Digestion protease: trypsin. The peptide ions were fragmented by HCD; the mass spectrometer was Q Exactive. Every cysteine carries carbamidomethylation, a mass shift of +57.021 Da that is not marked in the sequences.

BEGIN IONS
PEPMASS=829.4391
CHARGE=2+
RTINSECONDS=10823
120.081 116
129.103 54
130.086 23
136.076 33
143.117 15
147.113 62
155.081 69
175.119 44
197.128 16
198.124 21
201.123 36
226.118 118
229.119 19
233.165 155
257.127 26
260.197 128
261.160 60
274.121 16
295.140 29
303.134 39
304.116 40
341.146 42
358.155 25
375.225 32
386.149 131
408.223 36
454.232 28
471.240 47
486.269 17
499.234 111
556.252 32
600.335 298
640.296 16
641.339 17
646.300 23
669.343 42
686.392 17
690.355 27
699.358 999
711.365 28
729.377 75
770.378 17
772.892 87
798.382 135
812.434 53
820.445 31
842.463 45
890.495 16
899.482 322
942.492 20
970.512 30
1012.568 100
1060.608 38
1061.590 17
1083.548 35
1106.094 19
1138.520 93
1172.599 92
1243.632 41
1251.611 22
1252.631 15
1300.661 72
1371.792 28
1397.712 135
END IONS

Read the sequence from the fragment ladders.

Precursor m/z 829.4391 at 2+ works out to 1656.864 Da neutral mass.

From a start of water plus a proton (19.018), the y ions read from the C-terminal end:
y1 147.113: +128.095 = K
y2 260.197: +113.084 = L/I
y3 375.225: +115.028 = D
y5 600.335: +225.110 = possibly P + Q
y6 729.377: +129.042 = E
y7 842.463: +113.086 = L/I
y8 899.482: +57.019 = G
y9 1012.568: +113.086 = L/I
y10 1172.599: +160.031 = C(+57.02)
y11 1243.632: +71.033 = A
y12 1300.661: +57.029 = G
y13 1397.712: +97.051 = P
From the last y ion to the intact peptide (MH+): 260.16 = possibly F + L/I

b ions in order from the N-terminus, measured from a proton (1.007):
b2 261.160: +260.153 = possibly F + L/I
b 486.269: +225.109 = possibly P + Q
b 646.300: +160.031 = C(+57.02)

Together the steps give <gap 260.153>PGACLGLE<gap 225.110>DLK, with each open stretch written as its mass. Read L as L or I.

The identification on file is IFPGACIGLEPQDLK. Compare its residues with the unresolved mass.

- IF: calculated 260.152, observed 260.153
- PQ: calculated 225.111, observed 225.110
Whole peptide: calculated 1656.855 Da, measured 1656.864.

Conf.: high, 99%
Assignments: immonium F 120.081 | y1-H2O 129.103 | y1-NH3 130.086 | y1 147.113 | internal PG 155.081 | internal PQ-CO 198.124 | internal DL-CO 201.123 | internal PQ 226.118 | internal DL 229.119 | a2 233.165 | y2 260.197 | b2 261.160 | internal CI 274.121 | internal PQD 341.146 | y3 375.225 | internal PGAC 386.149 | internal PQDL 454.232 | b5 486.269 | internal PGACI 499.234 | internal PGACIG 556.252 | y5 600.335 | b6 646.300 | y13-H2O^2 690.355 | y13^2 699.358 | y6-H2O 711.365 | y6 729.377 | y14^2 772.892 | y7 842.463 | y8 899.482 | y9 1012.568 | y10 1172.599 | y11 1243.632 | y12 1300.661 | y13 1397.712